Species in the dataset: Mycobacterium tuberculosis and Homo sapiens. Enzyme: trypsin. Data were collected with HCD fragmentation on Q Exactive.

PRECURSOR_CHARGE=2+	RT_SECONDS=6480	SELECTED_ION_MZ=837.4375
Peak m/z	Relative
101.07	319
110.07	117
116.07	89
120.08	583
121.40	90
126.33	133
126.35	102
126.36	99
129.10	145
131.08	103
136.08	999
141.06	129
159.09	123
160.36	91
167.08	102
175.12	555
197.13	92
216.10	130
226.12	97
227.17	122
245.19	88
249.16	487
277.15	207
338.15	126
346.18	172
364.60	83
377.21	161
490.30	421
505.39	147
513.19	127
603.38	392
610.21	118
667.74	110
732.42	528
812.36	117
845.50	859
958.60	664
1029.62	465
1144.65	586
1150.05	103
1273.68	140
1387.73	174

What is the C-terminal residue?
Arginine, i.e. R.

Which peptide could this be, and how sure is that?
GAGTNEDALIEILTTR (confidence 99%)

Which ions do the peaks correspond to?
m/z 175.12: y1
m/z 377.21: y3
m/z 490.30: y4
m/z 603.38: y5
m/z 732.42: y6
m/z 845.50: y7
m/z 958.60: y8
m/z 1029.62: y9
m/z 1144.65: y10
m/z 1273.68: y11
m/z 1387.73: y12
m/z 513.19: b6-NH3
m/z 101.07: a2
m/z 216.10: int(TN)
m/z 227.17: int(LI)

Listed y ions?
y1, y3, y4, y5, y6, y7, y8, y9, y10, y11 and y12.

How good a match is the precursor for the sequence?
m/z calculated: 837.4389. Resulting error: -1.6 ppm.